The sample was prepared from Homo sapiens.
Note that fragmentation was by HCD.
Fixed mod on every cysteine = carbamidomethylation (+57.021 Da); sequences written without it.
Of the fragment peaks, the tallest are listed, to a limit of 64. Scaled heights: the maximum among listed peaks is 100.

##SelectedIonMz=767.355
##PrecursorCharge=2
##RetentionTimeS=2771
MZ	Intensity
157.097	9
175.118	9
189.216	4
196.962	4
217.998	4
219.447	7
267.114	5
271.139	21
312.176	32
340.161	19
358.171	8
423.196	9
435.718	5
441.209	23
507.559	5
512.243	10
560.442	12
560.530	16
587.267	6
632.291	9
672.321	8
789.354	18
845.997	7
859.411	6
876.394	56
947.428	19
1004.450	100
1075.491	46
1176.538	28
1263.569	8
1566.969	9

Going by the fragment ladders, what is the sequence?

The uncharged mass of the precursor at m/z 767.355 (2+) is 1532.695 Da.

Here is the y series, read from the C-terminus and starting from water plus a proton (19.018):
y1 175.118: +156.100 = R
y2 312.176: +137.058 = H
y? 789.354: +477.178 = a stretch of undetermined residues
y? 876.394: +87.040 = S
y? 947.428: +71.034 = A
y? 1004.450: +57.022 = G
y? 1075.491: +71.041 = A
y? 1176.538: +101.047 = T
y? 1263.569: +87.031 = S
Delta (MH+ - last y): 270.13 = possibly N + R (order not shown)

b ladder, starting at 1.007 for a proton, read from the N-terminus:
b? 157.097: +156.090 = possibly R, or G + V (order not shown)
b? 271.139: +114.042 = N
b? 358.171: +87.032 = S

Putting the steps together: [156.090]NSTAGAS[477.178]HR. This is not a full sequence.

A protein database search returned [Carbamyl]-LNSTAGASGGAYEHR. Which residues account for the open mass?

156.090 Da is [Carbamyl]-L, whose residues add up to 156.090.
477.178 Da is GGAYE, whose residues add up to 477.186.
Its calculated mass is 1532.697 Da, and the precursor gives 1532.695.

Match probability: 0.99
Explained peaks: 157.097 (b1); 175.118 (y1); 271.139 (b2); 312.176 (y2); 340.161 (b3-H2O); 358.171 (b3); 441.209 (b4-H2O); 512.243 (b5-H2O); 632.291 (y13^2+); 789.354 (y7); 876.394 (y8); 947.428 (y9); 1004.450 (y10); 1075.491 (y11); 1176.538 (y12); 1263.569 (y13)